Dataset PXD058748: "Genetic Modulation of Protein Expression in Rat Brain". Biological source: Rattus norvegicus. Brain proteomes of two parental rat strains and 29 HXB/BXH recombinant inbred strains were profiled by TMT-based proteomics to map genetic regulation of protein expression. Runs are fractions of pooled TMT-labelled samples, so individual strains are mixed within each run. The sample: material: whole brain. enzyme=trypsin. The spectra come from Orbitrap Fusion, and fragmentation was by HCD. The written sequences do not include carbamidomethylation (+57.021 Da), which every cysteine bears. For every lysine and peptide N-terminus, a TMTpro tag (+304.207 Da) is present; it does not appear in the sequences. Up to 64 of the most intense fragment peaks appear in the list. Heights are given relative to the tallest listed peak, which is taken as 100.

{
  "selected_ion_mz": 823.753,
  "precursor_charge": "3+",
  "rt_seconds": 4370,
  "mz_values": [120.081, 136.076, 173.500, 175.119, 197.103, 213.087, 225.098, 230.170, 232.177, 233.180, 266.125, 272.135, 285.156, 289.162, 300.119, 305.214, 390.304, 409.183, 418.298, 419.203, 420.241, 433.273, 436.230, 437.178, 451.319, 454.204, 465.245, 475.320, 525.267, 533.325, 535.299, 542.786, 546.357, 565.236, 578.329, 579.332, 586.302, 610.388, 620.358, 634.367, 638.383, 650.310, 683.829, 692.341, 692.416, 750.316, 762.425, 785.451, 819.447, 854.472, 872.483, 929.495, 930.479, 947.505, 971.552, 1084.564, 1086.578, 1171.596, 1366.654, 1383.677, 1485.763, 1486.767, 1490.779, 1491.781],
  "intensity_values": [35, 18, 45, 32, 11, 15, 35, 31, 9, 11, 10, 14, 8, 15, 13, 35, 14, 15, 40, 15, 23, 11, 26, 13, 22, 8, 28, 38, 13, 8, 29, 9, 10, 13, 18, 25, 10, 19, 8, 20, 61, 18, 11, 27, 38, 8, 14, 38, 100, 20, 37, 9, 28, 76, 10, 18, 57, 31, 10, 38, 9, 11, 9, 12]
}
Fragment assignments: 819.45 (y7) | 947.51 (y8) | 638.38 (b3) | 1086.58 (b7) | 418.30 (b1) | 1383.68 (y12) | 785.45 (b4) | 475.32 (b2) | 872.48 (b5) | 120.08 (imm F) | 305.21 (tag ion) | 225.10 (internal SH) | 175.12 (y1) | 1171.60 (y10) | 535.30 (y4) | 930.48 (y8-NH3) | 692.34 (y12(2+)) | 436.23 (y3) | 634.37 (y5) | 854.47 (b5-H2O) | 610.39 (a3) | 136.08 (imm Y) | 1084.56 (y9) | 213.09 (internal DP) | 289.16 (y2) | 419.20 (y3-NH3) | 272.14 (y2-NH3) | 762.43 (y6) | 390.30 (a1) | 565.24 (internal PDSHQ) | 437.18 (internal PDSH) | 300.12 (internal PDS) | 197.10 (internal SH-CO) | 683.83 (y12-NH3(2+)) | 266.13 (internal HQ) | 971.55 (b6) | 586.30 (y10(2+)) | 1366.65 (y12-NH3) | 542.79 (y9(2+)) | 285.16 (internal GQV)
Ranked matches:
1) LGYFSVDPDSHQGQVVFNR	near certain, 99%
Mods: only the fixed ones
Formula: C105[13C]7H166N28[15N]2O33
Calculated mass: 2468.2409 Da
Bonds covered: 17 of 18
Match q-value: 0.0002
Precursor neutral mass: 2468.237 Da
Residues whose order the peaks leave open: P8-D9